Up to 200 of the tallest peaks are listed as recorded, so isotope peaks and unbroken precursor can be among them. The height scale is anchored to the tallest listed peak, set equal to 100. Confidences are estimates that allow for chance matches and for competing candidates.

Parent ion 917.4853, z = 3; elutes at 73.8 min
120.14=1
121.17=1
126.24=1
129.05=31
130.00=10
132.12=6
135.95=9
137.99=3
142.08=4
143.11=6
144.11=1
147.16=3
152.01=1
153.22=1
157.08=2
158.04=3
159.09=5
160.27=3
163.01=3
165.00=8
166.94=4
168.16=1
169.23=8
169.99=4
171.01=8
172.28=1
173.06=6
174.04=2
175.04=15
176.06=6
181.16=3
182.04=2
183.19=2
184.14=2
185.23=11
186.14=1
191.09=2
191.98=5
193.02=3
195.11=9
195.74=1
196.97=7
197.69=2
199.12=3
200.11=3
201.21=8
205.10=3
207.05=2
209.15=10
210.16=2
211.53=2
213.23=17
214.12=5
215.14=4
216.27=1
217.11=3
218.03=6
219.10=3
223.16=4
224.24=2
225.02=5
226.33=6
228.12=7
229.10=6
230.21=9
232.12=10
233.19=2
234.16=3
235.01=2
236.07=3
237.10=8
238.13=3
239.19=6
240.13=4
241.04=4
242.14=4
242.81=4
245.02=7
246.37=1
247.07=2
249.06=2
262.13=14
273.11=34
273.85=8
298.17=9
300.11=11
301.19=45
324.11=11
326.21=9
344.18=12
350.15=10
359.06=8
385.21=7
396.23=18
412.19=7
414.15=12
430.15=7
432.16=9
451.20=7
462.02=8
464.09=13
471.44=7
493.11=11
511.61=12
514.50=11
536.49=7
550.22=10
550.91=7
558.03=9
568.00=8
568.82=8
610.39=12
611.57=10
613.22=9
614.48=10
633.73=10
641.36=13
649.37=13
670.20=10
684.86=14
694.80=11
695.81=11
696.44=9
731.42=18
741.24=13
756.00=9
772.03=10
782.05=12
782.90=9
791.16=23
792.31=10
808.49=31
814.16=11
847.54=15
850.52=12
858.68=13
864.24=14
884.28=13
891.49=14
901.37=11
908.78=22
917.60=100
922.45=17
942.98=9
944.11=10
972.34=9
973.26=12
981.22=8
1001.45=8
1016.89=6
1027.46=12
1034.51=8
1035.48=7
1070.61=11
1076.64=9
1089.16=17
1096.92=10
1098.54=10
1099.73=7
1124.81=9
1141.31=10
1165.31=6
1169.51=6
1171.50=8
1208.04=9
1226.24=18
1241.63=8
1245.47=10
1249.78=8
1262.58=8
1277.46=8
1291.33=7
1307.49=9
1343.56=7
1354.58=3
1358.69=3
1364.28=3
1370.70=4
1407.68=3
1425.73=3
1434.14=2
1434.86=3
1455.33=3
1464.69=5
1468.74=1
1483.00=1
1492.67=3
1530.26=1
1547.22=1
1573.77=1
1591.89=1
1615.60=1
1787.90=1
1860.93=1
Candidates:
#1 HYIGGILHHAPSLLAFTNPTVNSYK 0.99
Calculated mass: 2749.4340 Da | Intensity explained: 20% | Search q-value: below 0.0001 | Protein's organism: Mycolicibacterium smegmatis
Fragment assignments: y1 = 147.16, y3^2 = 199.12, y5 = 610.39, y7 = 808.49, y8 = 922.45, y11 = 1241.63, y12 = 1354.58, y24^2 = 1307.49, b2 = 301.19, b3 = 414.15, b4^2 = 236.07, b6 = 641.36, b8 = 891.49, b15^2 = 791.16, b16^2 = 864.24, y1-H2O = 129.05, b3-H2O = 396.23, b15-H2O^2 = 782.05, a2 = 273.11, imm F = 120.14, imm Y = 135.95

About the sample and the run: Sample source (organism): Mycolicibacterium smegmatis. Sample conditions: material: whole cells; medium: Middlebrook 7H9; time: mid-exponential phase (OD600 0.8); genotype: nagA deletion mutant. The protease used was trypsin. Measured on Orbitrap Fusion. Fragment masses are of low resolution, good to about 0.5 m/z.